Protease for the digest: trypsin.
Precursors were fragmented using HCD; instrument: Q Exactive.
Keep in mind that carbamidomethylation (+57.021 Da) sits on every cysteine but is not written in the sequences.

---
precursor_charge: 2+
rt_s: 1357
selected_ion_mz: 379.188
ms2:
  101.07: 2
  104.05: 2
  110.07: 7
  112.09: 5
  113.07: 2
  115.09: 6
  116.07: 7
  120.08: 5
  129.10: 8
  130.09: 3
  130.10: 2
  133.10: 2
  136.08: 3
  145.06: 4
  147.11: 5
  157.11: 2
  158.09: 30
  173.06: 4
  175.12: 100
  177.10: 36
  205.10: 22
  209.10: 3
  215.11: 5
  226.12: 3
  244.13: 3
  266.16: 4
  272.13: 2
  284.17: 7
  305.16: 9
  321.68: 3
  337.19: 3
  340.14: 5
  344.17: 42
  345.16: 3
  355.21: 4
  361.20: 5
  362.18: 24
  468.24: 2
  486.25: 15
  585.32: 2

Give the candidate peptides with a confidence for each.
DGVMAHK - 99%

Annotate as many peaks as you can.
{"y4": 486.25, "y1-H2O": 129.10, "imm. H": 110.07, "y2": 284.17, "y1": 147.11, "b2": 173.06, "y3": 355.21, "y2-H2O": 266.16, "a2": 145.06, "y1-NH3": 130.09, "y6 2+": 321.68, "a3": 244.13, "b3": 272.13, "y5": 585.32, "y4-H2O": 468.24, "imm. M": 104.05}